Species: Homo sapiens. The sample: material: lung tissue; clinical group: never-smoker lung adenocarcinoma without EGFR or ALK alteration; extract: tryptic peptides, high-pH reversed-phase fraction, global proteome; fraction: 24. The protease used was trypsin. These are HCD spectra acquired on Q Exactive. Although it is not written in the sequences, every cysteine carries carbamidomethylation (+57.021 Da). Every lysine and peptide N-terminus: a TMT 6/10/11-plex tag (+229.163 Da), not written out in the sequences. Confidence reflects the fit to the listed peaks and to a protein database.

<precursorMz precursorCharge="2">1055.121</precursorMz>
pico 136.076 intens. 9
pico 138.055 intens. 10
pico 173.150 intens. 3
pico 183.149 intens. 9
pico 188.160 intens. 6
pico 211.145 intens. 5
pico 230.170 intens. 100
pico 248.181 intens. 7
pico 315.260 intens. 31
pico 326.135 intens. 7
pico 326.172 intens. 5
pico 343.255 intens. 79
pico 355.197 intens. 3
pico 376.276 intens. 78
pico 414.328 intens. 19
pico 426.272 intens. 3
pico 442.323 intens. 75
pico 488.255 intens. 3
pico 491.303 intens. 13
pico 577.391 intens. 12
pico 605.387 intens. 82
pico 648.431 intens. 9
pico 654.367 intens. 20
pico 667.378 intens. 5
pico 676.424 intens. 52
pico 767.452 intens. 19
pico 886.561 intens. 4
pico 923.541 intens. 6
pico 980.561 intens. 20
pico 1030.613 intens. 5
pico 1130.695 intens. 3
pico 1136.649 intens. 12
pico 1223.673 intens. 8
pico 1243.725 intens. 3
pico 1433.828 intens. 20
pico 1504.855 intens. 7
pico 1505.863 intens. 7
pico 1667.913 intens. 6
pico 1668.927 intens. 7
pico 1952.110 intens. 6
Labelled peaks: 230.17 is intact tag, 605.39 is b3, 343.26 is b1, 376.28 is y1, 442.32 is b2, 676.42 is b4, 315.26 is a1, 654.37 is y3, 980.56 is y7, 1433.83 is y12, 414.33 is a2, 767.45 is y4, 491.30 is y2, 1136.65 is y9, 577.39 is a3, 136.08 is imm. Y, 648.43 is a4, 183.15 is internal PL-CO, 1505.86 is y13 13C, 1668.93 is y14 13C, 1504.86 is y13, 923.54 is y6, 1667.91 is y14, 1030.61 is b8, 211.15 is internal PL, 886.56 is b6, 1243.73 is b11, 355.20 is internal PLSG
First choice: LVYAPLSGVGGVLYDK
Match confidence: 99%
Not ruled out: n/a
Protein: Ribosome biogenesis protein BMS1 homolog (BMS1, Q14692) | Measured neutral mass: 2108.227 Da | Residues the ladder does not order: P5-L6